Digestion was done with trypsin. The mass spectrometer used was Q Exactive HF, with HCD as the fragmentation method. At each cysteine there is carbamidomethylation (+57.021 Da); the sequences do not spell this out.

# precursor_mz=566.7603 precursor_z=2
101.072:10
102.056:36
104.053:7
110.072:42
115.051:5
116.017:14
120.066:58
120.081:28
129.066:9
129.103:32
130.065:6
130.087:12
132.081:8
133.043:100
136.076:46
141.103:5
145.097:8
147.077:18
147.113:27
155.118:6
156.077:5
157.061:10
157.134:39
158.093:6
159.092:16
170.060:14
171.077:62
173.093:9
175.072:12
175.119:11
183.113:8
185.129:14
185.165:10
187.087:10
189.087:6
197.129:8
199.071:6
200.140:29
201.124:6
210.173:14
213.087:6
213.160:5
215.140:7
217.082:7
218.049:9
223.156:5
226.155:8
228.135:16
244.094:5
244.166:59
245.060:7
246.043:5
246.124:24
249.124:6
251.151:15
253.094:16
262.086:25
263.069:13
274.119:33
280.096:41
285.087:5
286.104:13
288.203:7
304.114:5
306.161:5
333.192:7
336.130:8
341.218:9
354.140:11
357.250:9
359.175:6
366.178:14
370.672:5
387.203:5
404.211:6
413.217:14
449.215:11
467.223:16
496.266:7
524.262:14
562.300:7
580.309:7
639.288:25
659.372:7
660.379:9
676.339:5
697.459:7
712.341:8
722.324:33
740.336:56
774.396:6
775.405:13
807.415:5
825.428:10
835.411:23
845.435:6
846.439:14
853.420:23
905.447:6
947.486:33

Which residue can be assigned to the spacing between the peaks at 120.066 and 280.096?
It works out to 160.030, which fits cysteine (C) with carbamidomethylation (residue mass 160.031).

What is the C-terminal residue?
Residue: threonine (T).

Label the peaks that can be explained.
120.066,y1 +T
280.096,y2 +C
274.119,b2 +SW
387.203,b3 +L
524.262,b4 +H
639.288,b5 +D
740.336,b6 +T
370.672,b6++
853.420,b7 +L
102.056,y1-H2O
262.086,y2-H2O
722.324,b6-H2O
835.411,b7-H2O
246.124,a2
496.266,a4
712.341,a6
825.428,a7
336.130,HDT-H2O internal
354.140,HDT internal
366.178,LHD internal
467.223,LHDT internal
110.072,imm(H)
133.043,imm(C(cam))
159.092,imm(W)

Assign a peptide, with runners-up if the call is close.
{"SWLHDTLCT": 0.99}

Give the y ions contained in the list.
y1 and y2.

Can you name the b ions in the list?
b2, b3, b4, b5, b6 and b7.